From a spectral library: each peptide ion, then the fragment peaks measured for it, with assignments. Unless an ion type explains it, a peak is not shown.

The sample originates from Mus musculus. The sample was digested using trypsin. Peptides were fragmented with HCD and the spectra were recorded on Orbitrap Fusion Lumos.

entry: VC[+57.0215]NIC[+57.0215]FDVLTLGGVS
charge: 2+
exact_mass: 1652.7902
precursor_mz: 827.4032
mz: [205.118, 214.118, 228.134, 260.106, 272.159, 319.163, 327.204, 329.181, 374.148, 388.166, 423.132, 459.235, 487.235, 522.201, 647.264, 794.334, 909.359, 991.410, 1008.427, 1121.516, 1204.556]
I: [34, 75, 45, 76, 26, 23, 30, 31, 68, 30, 30, 33, 72, 27, 28, 26, 100, 39, 81, 34, 48]
label: ["y(2)", "GGV internal", "LGG internal", "b(2)", "TLG internal", "y(4)", "LGGV internal", "TLGG internal", "b(3)", "C[+57.0215]NI internal", "C[+57.0215]FD internal", "a(4)", "b(4)", "C[+57.0215]FDV internal", "b(5)", "b(6)", "b(7)", "b(8)-NH3", "b(8)", "b(9)", "b(10)-H2O"]
Match probability: 99%

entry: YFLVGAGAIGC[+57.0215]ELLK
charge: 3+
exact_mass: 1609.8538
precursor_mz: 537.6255
mz: [120.080, 129.101, 130.086, 136.075, 147.112, 260.196, 311.140, 347.103, 424.226, 460.189, 502.325, 662.356, 708.377, 719.380, 761.404, 832.469, 960.525, 1088.584]
I: [25, 7, 6, 22, 11, 10, 19, 16, 7, 18, 7, 13, 12, 100, 8, 15, 6, 10]
label: ["imm(F)", "y(1)-H2O", "y(1)-NH3", "imm(Y)", "y(1)", "y(2)", "b(2)", "GC[+57.0215]E internal", "b(3)", "IGC[+57.0215]E internal", "y(4)", "y(5)", "b(7)", "y(6)", "b(8)-H2O", "y(7)", "y(9)", "y(11)"]
Match probability: 99%

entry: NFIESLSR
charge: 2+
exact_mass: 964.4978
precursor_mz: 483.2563
mz: [120.080, 175.118, 234.123, 262.118, 375.203, 462.267, 573.300, 591.310, 704.395]
I: [42, 15, 88, 30, 10, 40, 13, 96, 100]
label: ["imm(F)", "y(1)", "a(2)", "b(2)", "b(3)", "y(4)", "y(5)-H2O", "y(5)", "y(6)"]
Match probability: 99%

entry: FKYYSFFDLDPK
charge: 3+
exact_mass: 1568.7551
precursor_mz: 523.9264
mz: [120.080, 129.102, 136.075, 147.112, 201.123, 207.113, 226.155, 229.121, 235.108, 244.166, 263.104, 276.171, 472.279, 587.308, 689.328, 734.379, 836.405]
I: [85, 21, 20, 13, 8, 5, 13, 5, 6, 100, 9, 5, 7, 24, 7, 19, 8]
label: ["imm(F)", "y(1)-H2O", "imm(Y)", "y(1)", "DL-CO internal", "SF-CO internal", "y(2)-H2O", "DL internal", "SF internal", "y(2)", "FD internal", "b(2)", "y(4)", "y(5)", "b(5)", "y(6)", "b(6)"]
Match probability: 99%